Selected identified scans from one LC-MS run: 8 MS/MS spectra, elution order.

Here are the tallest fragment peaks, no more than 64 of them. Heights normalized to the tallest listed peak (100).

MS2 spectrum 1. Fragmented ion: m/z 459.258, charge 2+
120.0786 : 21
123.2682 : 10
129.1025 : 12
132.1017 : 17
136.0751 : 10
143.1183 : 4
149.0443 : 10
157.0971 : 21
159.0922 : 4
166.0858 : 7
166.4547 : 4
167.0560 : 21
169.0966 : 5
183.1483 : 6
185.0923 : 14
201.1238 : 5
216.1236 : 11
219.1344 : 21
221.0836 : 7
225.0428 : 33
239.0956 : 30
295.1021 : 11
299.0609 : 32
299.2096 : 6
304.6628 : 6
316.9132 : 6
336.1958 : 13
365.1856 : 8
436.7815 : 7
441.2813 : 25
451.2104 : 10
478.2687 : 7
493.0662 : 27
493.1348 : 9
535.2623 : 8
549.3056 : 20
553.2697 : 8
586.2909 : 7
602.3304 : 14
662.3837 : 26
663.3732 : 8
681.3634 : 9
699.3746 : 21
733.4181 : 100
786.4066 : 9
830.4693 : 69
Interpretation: SPASRSISL
Certainty: 0.99
Modifications: none
Elemental formula: C38H68N12O14
Monoisotopic mass: 916.4978 Da
From protein: CD70 antigen (CD70, P32970)
Precursor neutral mass: 916.501 Da
Interpreted peaks: [(733.4181, "y7"), (830.4693, "y8"), (662.3837, "y6"), (219.1344, "y2"), (699.3746, "b7"), (157.0971, "a2"), (132.1017, "y1"), (185.0923, "b2"), (786.4066, "b8"), (681.3634, "b7-H2O"), (586.2909, "b6"), (201.1238, "y2-H2O"), (169.0966, "PA internal")]

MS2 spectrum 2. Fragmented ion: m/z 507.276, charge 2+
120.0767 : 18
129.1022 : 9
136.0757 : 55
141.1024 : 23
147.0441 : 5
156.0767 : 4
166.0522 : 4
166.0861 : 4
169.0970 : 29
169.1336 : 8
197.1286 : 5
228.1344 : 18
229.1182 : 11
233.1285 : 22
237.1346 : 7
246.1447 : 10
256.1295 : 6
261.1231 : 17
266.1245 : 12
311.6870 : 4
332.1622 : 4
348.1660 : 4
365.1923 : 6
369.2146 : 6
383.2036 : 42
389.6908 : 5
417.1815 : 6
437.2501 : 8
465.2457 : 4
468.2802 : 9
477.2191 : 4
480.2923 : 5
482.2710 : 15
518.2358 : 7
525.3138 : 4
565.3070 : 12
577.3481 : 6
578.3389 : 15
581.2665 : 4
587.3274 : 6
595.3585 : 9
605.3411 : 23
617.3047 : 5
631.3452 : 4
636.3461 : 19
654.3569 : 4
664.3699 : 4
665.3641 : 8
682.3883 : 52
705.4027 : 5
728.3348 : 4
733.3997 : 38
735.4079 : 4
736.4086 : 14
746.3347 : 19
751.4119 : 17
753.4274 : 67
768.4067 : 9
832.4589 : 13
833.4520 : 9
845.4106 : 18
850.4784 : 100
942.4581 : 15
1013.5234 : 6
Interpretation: YPASIVHQV
Certainty: 0.99
Modifications: none
Elemental formula: C47H72N12O13
Monoisotopic mass: 1012.5342 Da
From protein: Homeodomain-interacting protein kinase 2 (HIPK2, Q9H2X6)
Precursor neutral mass: 1012.537 Da
Interpreted peaks: [(850.4784, "y8"), (753.4274, "y7"), (136.0757, "immonium Y"), (682.3883, "y6"), (383.2036, "y3"), (169.0970, "PA internal"), (141.1024, "PA-CO internal"), (605.3411, "PASIVH internal"), (233.1285, "a2"), (228.1344, "y2-H2O"), (261.1231, "b2"), (482.2710, "y4"), (266.1245, "HQ internal"), (229.1182, "y2-NH3"), (246.1447, "y2"), (768.4067, "b7"), (833.4520, "y8-NH3"), (468.2802, "PASIV internal"), (595.3585, "y5"), (665.3641, "y6-NH3"), (437.2501, "SIVH internal"), (237.1346, "VH internal"), (369.2146, "PASI internal"), (256.1295, "PAS internal"), (365.1923, "y3-H2O"), (735.4079, "y7-H2O"), (465.2457, "y4-NH3"), (631.3452, "b6"), (332.1622, "b3")]

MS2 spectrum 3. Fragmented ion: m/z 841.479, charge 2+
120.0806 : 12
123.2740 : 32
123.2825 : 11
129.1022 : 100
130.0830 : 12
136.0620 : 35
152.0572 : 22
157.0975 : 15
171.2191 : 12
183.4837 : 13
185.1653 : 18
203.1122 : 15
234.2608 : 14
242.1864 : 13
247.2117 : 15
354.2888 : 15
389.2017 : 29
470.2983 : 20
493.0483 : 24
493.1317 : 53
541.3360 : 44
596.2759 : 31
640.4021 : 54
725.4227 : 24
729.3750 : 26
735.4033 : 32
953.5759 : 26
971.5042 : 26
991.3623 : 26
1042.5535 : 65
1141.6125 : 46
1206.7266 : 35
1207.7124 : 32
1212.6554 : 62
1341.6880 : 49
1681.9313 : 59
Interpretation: VLKEAVANKGPVSVGVD
Certainty: 0.99
Modifications: none
Elemental formula: C74H128N20O24
Monoisotopic mass: 1680.9410 Da
From protein: Cathepsin S (CTSS, P25774)
Precursor neutral mass: 1680.943 Da
Interpreted peaks: [(129.1022, "VG-CO internal"), (1042.5535, "y11"), (1212.6554, "y13"), (640.4021, "b6"), (1341.6880, "y14"), (1141.6125, "y12"), (541.3360, "b5"), (1206.7266, "b12"), (735.4033, "y15 2+"), (389.2017, "y4"), (971.5042, "y10"), (953.5759, "b9"), (729.3750, "y8"), (725.4227, "b15 2+"), (470.2983, "b4"), (185.1653, "a2"), (157.0975, "VG internal"), (242.1864, "LK internal")]

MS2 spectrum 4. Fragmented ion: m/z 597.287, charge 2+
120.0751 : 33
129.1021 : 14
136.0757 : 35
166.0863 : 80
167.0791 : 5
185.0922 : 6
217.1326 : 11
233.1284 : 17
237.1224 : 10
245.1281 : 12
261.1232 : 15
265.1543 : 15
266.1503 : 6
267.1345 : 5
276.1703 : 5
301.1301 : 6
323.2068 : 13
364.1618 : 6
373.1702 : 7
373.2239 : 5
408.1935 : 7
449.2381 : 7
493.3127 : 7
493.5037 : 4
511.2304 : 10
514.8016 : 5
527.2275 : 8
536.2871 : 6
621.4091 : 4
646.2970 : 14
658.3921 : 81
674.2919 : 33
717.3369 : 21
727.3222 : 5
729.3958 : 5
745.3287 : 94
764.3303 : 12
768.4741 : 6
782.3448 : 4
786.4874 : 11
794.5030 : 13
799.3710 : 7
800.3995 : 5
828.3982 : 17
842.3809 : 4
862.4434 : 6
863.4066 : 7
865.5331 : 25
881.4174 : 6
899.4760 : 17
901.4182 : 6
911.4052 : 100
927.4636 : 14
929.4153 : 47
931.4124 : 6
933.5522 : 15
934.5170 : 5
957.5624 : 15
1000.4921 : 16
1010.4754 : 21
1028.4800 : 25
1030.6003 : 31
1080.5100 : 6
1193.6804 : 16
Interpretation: FPEHYAPSVF
Certainty: 0.99
Modifications: none
Elemental formula: C59H76N12O15
Monoisotopic mass: 1192.5553 Da
From protein: Rho-related GTP-binding protein RhoF (RHOF, Q9HBH0)
Precursor neutral mass: 1192.559 Da
Interpreted peaks: [(911.4052, "b8-H2O"), (745.3287, "b6"), (166.0863, "y1"), (929.4153, "b8"), (136.0757, "immonium Y"), (674.2919, "b5"), (1028.4800, "b9"), (1010.4754, "b9-H2O"), (717.3369, "a6"), (1000.4921, "a9"), (265.1543, "y2"), (646.2970, "a5"), (245.1281, "b2"), (217.1326, "a2"), (511.2304, "b4"), (527.2275, "PEHY internal"), (373.1702, "b6 2+"), (449.2381, "y4"), (364.1618, "b6-H2O 2+"), (185.0922, "PS internal"), (301.1301, "HY internal"), (901.4182, "a8"), (727.3222, "b6-H2O"), (842.3809, "b7")]
Likely also present: YPFKPPKVAF [z=2] - y2 237.1224, b2 261.1232, b3 408.1935, b4 536.2871, y6 658.3921, y7 786.4874, y8 933.5522, y9 1030.6003

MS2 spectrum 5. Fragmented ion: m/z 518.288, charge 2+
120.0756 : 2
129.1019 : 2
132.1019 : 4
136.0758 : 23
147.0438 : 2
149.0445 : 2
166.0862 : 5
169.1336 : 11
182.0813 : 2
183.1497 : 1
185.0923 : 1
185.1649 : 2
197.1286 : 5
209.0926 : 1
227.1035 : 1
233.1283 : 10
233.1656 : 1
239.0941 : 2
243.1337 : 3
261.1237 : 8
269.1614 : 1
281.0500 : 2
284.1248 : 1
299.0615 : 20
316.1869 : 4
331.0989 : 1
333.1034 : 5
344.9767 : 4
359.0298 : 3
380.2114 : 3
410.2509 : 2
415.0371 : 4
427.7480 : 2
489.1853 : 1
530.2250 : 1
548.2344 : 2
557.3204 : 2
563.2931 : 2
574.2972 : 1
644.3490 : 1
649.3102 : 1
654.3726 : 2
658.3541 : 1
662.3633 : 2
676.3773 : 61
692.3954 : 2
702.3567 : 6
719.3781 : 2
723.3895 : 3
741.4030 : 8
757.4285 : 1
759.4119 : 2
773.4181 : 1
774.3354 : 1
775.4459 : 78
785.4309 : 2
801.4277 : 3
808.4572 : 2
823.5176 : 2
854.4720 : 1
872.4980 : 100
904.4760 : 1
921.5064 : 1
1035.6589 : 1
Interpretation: YPVGRFPSL
Certainty: 0.99
Modifications: none
Elemental formula: C50H74N12O12
Monoisotopic mass: 1034.5549 Da
From protein: Protein fem-1 homolog A (FEM1A, Q9BSK4)
Precursor neutral mass: 1034.561 Da
Interpreted peaks: [(872.4980, "y8"), (775.4459, "y7"), (676.3773, "y6"), (136.0758, "immonium Y"), (169.1336, "PV-CO internal"), (233.1283, "a2"), (261.1237, "b2"), (197.1286, "PV internal"), (132.1019, "y1"), (316.1869, "y3"), (557.3204, "PVGRF internal"), (410.2509, "PVGR internal"), (654.3726, "PVGRFP internal"), (427.7480, "y8-H2O 2+"), (757.4285, "y7-H2O"), (904.4760, "b8"), (185.0923, "PS internal")]

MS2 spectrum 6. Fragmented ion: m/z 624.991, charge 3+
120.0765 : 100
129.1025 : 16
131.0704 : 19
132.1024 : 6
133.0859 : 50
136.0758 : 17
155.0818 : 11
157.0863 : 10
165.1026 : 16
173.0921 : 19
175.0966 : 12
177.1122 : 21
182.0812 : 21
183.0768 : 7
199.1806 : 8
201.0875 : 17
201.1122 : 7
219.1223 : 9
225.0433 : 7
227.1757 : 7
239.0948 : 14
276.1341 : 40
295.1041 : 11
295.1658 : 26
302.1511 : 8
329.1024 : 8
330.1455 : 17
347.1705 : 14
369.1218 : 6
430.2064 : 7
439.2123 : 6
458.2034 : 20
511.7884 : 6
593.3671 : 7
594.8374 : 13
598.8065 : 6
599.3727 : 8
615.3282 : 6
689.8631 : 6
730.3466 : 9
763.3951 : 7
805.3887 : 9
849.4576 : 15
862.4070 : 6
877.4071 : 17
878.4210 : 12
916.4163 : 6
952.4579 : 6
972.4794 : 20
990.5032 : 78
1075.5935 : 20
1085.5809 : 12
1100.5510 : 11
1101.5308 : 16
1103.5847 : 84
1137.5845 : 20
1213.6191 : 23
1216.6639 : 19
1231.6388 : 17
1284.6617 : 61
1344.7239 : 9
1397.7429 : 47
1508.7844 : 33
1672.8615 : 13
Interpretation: EAFQLFDRTGDGKILY
Certainty: 0.99
Modifications: none
Elemental formula: C86H129N21O26
Monoisotopic mass: 1871.9418 Da
From protein: Myosin light polypeptide 6 (MYL6, P60660)
Precursor neutral mass: 1871.951 Da
Interpreted peaks: [(1284.6617, "y11"), (1397.7429, "y12"), (1508.7844, "y13-NH3"), (295.1658, "y2"), (182.0812, "y1"), (458.2034, "b4-H2O"), (1137.5845, "y10"), (173.0921, "a2"), (201.0875, "b2"), (136.0758, "immonium Y"), (330.1455, "b3-H2O"), (347.1705, "AFQ internal"), (1672.8615, "y14"), (430.2064, "DRTG internal"), (183.0768, "b2-H2O"), (593.3671, "y5"), (511.7884, "y9 2+")]

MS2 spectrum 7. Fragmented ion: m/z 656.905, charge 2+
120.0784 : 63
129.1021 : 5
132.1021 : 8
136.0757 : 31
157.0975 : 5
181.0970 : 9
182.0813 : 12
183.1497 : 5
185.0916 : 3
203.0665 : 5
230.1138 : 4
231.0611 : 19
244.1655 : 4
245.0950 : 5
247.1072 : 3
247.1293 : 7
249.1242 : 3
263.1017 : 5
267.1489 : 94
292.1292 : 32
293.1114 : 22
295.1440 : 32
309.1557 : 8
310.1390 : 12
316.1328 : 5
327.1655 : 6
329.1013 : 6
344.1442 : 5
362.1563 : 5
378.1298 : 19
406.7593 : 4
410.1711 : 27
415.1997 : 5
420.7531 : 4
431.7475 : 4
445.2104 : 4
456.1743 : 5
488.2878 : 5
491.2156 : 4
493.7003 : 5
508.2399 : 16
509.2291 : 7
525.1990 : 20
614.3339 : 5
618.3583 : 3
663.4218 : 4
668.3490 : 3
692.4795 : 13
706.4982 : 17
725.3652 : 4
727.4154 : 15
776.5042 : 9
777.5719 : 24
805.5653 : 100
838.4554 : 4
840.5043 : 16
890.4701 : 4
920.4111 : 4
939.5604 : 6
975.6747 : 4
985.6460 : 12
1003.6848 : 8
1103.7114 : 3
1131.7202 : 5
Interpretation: IPLRLLVPTQY
Certainty: 0.90
Modifications: none
Elemental formula: C63H105N15O15
Monoisotopic mass: 1311.7915 Da
From protein: Insulin-like growth factor 2 mRNA-binding protein 1 (IGF2BP1, Q9NZI8)
Precursor neutral mass: 1311.795 Da
Interpreted peaks: [(805.5653, "b7"), (292.1292, "y2-H2O"), (136.0757, "immonium Y"), (777.5719, "a7"), (293.1114, "y2-NH3"), (706.4982, "b6"), (508.2399, "y4"), (692.4795, "PLRLLV internal"), (182.0813, "y1"), (310.1390, "y2"), (985.6460, "b9-H2O"), (309.1557, "PTQ-H2O internal"), (327.1655, "PTQ internal"), (1131.7202, "b10"), (183.1497, "a2"), (491.2156, "y4-NH3")]
Likely also present: M[Oxidation]PAVKAIIYQY [z=2] - b2 245.0950, b3 316.1328, b4 415.1997, b6 614.3339, b7 727.4154, b8 840.5043

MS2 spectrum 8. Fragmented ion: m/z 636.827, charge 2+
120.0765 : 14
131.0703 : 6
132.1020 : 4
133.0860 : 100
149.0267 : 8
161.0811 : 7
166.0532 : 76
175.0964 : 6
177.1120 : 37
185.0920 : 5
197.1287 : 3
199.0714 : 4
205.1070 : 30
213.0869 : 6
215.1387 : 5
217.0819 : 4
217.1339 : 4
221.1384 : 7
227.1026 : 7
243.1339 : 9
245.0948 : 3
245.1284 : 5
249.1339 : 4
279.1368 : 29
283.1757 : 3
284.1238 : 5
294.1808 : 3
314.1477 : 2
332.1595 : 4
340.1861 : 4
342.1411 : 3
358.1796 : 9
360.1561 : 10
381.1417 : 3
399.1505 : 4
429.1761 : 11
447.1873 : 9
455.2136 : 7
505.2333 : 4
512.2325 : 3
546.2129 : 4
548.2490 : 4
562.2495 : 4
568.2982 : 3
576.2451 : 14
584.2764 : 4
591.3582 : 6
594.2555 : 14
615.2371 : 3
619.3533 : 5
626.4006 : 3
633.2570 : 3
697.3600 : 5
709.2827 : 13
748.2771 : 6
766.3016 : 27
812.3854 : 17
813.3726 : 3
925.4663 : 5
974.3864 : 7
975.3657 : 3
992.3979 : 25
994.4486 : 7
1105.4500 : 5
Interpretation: M[Oxidation]PIPELDLSEL
Certainty: 0.90
Modifications: oxidation on M1
Elemental formula: C56H93N11O20S
Monoisotopic mass: 1271.6319 Da
From protein: Protein AF1q (MLLT11, Q13015)
Precursor neutral mass: 1271.639 Da
Interpreted peaks: [(812.3854, "b7"), (243.1339, "y2-H2O"), (358.1796, "b3"), (925.4663, "b8"), (697.3600, "b6"), (584.2764, "b5"), (132.1020, "y1"), (245.0948, "b2"), (294.1808, "b3-CH4SO")]
Likely also present: DPFSFDGPEIM[Oxidation] [z=2] - y1 166.0532, b2 213.0869, y2 279.1368, b3 360.1561, b4 447.1873, y4 505.2333, b5 594.2555, b6 709.2827, b7 766.3016, b9 992.3979

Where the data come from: Species of origin: Homo sapiens. Experimental condition: strain: C1R.B*35:01; material: B-lymphoblastoid cells; genotype: transfected with HLA-B*35:01; treatment: uninfected; extract: HLA class I peptides immunopurified with W6/32 antibody; fraction: pool 4. These peptides were analyzed without prior protease digestion. The data come from Q Exactive.